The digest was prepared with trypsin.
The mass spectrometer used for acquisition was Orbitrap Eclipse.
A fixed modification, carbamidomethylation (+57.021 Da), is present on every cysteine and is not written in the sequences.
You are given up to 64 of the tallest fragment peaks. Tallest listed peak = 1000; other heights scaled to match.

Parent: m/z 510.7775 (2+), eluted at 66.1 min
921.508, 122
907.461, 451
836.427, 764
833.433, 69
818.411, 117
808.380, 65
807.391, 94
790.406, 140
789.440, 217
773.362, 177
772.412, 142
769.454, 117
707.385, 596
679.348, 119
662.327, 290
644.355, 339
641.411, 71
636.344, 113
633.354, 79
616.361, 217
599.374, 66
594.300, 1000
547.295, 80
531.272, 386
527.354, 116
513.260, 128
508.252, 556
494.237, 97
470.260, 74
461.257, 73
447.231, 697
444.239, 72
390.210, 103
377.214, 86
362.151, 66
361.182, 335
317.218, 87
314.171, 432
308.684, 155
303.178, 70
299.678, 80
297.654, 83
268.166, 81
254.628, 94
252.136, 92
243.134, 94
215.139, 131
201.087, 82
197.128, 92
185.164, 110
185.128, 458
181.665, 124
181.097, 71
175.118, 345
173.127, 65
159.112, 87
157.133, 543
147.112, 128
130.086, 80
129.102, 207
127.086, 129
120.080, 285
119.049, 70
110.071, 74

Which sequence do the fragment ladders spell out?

Precursor (2+) at m/z 510.7775: neutral mass 1019.540 Da.

We read the y series from the C-terminus, starting from water plus a proton (19.018):
y1 175.118: +156.100 = R
y2 303.178: +128.060 = Q
y3 390.210: +87.032 = S
y4 447.231: +57.021 = G
y5 594.300: +147.069 = F
y6 707.385: +113.085 = L/I
y7 836.427: +129.042 = E
y8 907.461: +71.034 = A
How far from the last y ion to MH+? 113.09 = L/I

The b ladder begins at 1.007 (a proton) and is read from the N-terminus:
b2 185.128: +184.121 = possibly A + L/I (order not shown)
b3 314.171: +129.043 = E

The spectrum is assigned to LAELFGSQR, calculated mass 1019.540 Da. The ladders do not distinguish L from I.

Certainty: 0.99
Fragment ions:
120.080 imm. F
157.133 a(2)
175.118 y(1)
185.128 b(2)
201.087 int. AE
215.139 int. EL-CO
243.134 int. EL
297.654 y(5)²⁺
303.178 y(2)
314.171 b(3)
390.210 y(3)
447.231 y(4)
594.300 y(5)
707.385 y(6)
818.411 y(7)-H2O
836.427 y(7)
907.461 y(8)